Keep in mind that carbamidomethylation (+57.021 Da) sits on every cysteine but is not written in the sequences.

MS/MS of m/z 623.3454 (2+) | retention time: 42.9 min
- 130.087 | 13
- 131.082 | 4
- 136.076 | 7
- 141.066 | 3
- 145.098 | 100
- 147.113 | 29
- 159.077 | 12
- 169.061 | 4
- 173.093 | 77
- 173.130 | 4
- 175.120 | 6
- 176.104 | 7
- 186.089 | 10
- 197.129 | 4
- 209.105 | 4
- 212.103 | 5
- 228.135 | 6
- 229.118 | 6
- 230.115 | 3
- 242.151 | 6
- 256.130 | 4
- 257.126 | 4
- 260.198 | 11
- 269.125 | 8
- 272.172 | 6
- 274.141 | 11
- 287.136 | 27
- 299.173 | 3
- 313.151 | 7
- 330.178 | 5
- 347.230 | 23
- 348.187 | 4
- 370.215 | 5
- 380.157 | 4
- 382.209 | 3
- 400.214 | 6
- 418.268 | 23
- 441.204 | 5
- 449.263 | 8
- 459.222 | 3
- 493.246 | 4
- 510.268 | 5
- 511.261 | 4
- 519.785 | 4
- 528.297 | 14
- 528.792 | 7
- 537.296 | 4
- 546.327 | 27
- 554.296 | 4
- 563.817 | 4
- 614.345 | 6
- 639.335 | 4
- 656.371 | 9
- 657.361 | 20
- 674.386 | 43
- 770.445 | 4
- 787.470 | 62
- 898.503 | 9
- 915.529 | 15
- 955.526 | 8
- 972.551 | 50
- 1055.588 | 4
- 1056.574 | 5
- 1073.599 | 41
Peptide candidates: {"TATGQLQQASLK": 0.99}
Elemental formula: C52H92N16O19 | Calculated monoisotopic mass: 1244.6725 Da | Precursor mass error: +3.0 ppm | Intensity explained: 87% | Cleavages seen: 10 of 11 | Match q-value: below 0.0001 | Protein match: Heat shock protein 70-5 (101742213, I6XKQ0) | Position in protein: 642-653 | Organism: Bombyx mori | Measured neutral mass: 1244.676 Da
What each peak is: a_2+ = 145.098; b_2+ = 173.093; y_7+ = 787.470; y_9+ = 972.551; y_6+ = 674.386; y_10+ = 1073.599; y_1+ = 147.113; y_5+ = 546.327; int TGQ = 287.136; y_4+ = 418.268; y_3+ = 347.230; y_6-NH3+ = 657.361; y_8+ = 915.529; y_10-H2O++ = 528.297; y_1-NH3+ = 130.087; int TG = 159.077; b_3+ = 274.141; y_2+ = 260.198; int GQ = 186.089; y_8-NH3+ = 898.503; y_6-H2O+ = 656.371; y_9-NH3+ = 955.526; y_8-H2O++ = 449.263; int TGQ-H2O = 269.125; y_10-NH3++ = 528.792; b_4-H2O+ = 313.151; precursor-H2O++ = 614.345; int QL = 242.151; int ATG-H2O = 212.103; y_10-NH3+ = 1056.574; y_11-H2O++ = 563.817; b_3-H2O+ = 256.130; int TG-CO = 131.082; b_6-H2O+ = 554.296; int QQ = 257.126; y_7-NH3+ = 770.445; y_10-H2O+ = 1055.588; int TG-H2O = 141.066; b_5+ = 459.222; int GQL = 299.173; int ATG = 230.115

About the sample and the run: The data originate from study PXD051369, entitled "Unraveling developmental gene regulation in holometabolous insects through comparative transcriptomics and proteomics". Sample origin: Bombyx mori. The sample: material: whole animal; time: pupa, day 3 post-pupation; stage: pupa. Cleavage enzyme: trypsin. Instrument: Orbitrap Exploris 480, HCD.